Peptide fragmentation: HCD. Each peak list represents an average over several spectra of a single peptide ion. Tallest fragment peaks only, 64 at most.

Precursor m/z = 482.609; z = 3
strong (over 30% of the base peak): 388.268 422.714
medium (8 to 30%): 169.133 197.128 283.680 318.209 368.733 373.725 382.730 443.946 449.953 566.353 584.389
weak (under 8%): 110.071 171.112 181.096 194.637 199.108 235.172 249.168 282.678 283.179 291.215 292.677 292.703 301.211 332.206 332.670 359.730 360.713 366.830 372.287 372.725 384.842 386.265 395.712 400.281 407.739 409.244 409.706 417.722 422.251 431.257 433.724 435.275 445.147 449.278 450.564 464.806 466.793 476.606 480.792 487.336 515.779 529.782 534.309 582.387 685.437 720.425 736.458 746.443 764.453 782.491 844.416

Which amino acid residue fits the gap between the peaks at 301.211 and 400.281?
Gap of 99.070 observed, consistent with residue mass 99.068 for valine (V).

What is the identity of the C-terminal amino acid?
Lysine, i.e. K.

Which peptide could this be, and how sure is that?
(+144.10)-RVPS(+79.97)PTPVPK(+144.10)
Certainty: 99%

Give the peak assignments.
y1 +K(+144.10) 291.215, y2 +P 388.268, y2++ 194.637, y3 +V 487.336, y4 +P 584.389, y4++ 292.703, y5 +T 685.437, y6 +P 782.491, b1 +(+144.10)-R 301.211, b2 +V 400.281, b3++ +P 249.168, b4++ +S(+79.97) 332.670, b8++ 529.782, b4-H3PO4 566.353, b4-H3PO4++ 283.680, b5-H3PO4++ 332.206, b6-H3PO4 764.453, b6-H2O 844.416, b6-H3PO4++ 382.730, b6-H2O++ 422.714, b7-H3PO4++ 431.257, b8-H3PO4++ 480.792, a2 372.287, p-H3PO4+++ 449.953, p-H2O+++ 476.606, int(VP-CO) 169.133, int(PT-CO) 171.112, int(PT-H2O) 181.096, int(VP) 197.128, int(PT) 199.108

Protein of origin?
Serine/arginine repetitive matrix protein 2 (Srrm2, Q8BTI8), residues 2532 to 2541.

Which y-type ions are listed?
y1, y2, y3, y4, y5 and y6.

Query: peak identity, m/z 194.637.
m/z 194.637: y2++, the last 2 residues (PK), charge 2+.

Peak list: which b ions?
b1, b2, b3, b4 and b8.